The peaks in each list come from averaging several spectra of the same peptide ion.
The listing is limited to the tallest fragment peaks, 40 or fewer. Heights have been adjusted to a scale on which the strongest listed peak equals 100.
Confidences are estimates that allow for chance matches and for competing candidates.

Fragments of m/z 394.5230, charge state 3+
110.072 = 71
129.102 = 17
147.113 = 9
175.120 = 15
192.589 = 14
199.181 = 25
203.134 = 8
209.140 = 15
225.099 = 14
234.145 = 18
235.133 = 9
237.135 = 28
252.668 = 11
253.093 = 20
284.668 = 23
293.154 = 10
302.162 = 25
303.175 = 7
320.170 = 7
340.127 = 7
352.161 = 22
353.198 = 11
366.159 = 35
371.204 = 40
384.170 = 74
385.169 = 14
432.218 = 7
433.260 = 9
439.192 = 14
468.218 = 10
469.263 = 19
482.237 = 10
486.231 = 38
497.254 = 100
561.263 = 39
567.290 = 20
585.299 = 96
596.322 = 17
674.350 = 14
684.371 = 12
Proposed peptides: {"AERLDDGSYR": "probable"}
Residues the ladder does not order: A1-D5, G7-Y9
Peak identities:
mz,ion
585.299,b5
567.290,b5-H2O
175.120,y1
293.154,b5++
482.237,y4
320.170,y2-H2O

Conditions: The material is from Escherichia coli. How were the ions fragmented? By HCD.